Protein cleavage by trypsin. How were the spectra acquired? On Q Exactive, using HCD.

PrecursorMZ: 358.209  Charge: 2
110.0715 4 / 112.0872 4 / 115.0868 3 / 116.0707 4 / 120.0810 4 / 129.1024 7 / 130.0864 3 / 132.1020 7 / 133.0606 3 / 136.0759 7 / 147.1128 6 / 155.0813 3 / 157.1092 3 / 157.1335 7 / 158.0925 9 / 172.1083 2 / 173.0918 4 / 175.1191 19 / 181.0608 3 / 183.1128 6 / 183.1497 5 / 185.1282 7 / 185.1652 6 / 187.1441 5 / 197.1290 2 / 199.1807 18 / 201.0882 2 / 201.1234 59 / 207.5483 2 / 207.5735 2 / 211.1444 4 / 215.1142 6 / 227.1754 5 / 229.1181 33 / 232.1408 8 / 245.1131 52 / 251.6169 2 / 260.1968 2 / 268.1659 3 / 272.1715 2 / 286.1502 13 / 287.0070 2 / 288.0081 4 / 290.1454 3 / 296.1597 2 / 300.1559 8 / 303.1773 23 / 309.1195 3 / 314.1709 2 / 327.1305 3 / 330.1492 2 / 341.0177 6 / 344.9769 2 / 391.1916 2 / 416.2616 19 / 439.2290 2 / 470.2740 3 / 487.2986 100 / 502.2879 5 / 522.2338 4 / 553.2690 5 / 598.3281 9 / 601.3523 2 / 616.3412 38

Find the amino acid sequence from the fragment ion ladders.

With a charge of 2+, the precursor at m/z 358.209 amounts to 714.403 Da as a neutral molecule.

From a start of water plus a proton (19.018), the y ions read from the C-terminal end:
y1 175.1191: +156.1013 = R
y2 232.1408: +57.0217 = G
y3 303.1773: +71.0365 = A
y4 416.2616: +113.0843 = L/I
y5 487.2986: +71.0370 = A
y6 616.3412: +129.0426 = E
The gap from the last y ion to the whole peptide (MH+) is 99.07, which corresponds to V

Beginning at a proton (1.007), read the b ions from the N-terminus:
b2 229.1181: +228.1108 = a gap that fits D + L/I, or E + V, or M + P (order open)
b3 300.1559: +71.0378 = A

Assigned peptide VEAIAGR, theoretical mass 714.402 Da. The ladders do not distinguish L from I.

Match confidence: confident, 99%
Fragment ions:
112.0872: immonium R-NH3
157.1092: y_1-H2O
157.1335: internal AI-CO
158.0925: y_1-NH3
173.0918: internal EA-CO
175.1191: y_1
185.1282: internal AI
201.0882: internal EA
201.1234: a_2
215.1142: y_2-NH3
229.1181: b_2
232.1408: y_2
286.1502: y_3-NH3
296.1597: internal EAI-H2O
300.1559: b_3
303.1773: y_3
314.1709: internal EAI
416.2616: y_4
470.2740: y_5-NH3
487.2986: y_5
598.3281: y_6-H2O
616.3412: y_6